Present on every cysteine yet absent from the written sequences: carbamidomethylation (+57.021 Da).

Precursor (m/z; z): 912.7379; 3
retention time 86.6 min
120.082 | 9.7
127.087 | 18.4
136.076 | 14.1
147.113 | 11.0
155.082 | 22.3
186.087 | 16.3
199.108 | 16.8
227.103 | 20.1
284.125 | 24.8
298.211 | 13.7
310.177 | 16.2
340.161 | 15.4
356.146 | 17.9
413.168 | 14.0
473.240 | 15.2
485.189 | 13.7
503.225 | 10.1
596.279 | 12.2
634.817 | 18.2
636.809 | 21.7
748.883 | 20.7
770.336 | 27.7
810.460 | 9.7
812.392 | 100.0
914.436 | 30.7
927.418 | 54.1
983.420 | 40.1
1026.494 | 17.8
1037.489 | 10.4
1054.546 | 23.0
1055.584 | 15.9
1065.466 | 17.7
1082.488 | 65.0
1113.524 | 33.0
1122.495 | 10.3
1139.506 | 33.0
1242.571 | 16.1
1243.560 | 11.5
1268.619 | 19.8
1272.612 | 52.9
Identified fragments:
| m/z | ion |
|---|---|
| 127.09 | int. GP-CO |
| 136.08 | imm. Y |
| 147.11 | y1 |
| 155.08 | int. GP |
| 199.11 | int. PE-CO |
| 227.10 | int. PE |
| 284.13 | int. GPE |
| 310.18 | y2 |
| 340.16 | b4-H2O |
| 356.15 | int. PEE |
| 413.17 | int. GPEE |
| 473.24 | y3 |
| 485.19 | int. PEEE |
| 503.23 | int. PNQY |
| 596.28 | b6 |
| 812.39 | y6 |
| 927.42 | y7 |
| 983.42 | b10 |
| 1026.49 | y8 |
| 1065.47 | b11-NH3 |
| 1082.49 | b11 |
| 1113.52 | y9 |
| 1122.50 | b12-NH3 |
| 1139.51 | b12 |
| 1242.57 | y10 |
Likeliest peptide: AATNHTTDNGVGPEEESVDPNQYYK
Confidence: 99%
Theoretical neutral mass: 2735.1947 Da | Mass error: -1.0 ppm | Bonds covered: 12 of 24 | Protein match: Lysine--tRNA ligase (KARS1, Q15046) | Residues: 54-78 | Observed mass: 2735.192 Da | Order taken from the database: A1-T6, T7-G10, P13-E15, P20-Q22

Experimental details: The biological material was derived from Homo sapiens. Experimental condition: material: cultured cells; method: SILAC triplex (light, medium, heavy), Q Exactive HCD DDA; mixed cell types: embryonic stem cells, embryonic stem cell-derived MSC, bone marrow-derived MSC; extract: cytosolic protein fraction; fraction: 1. The spectra were recorded with HCD fragmentation.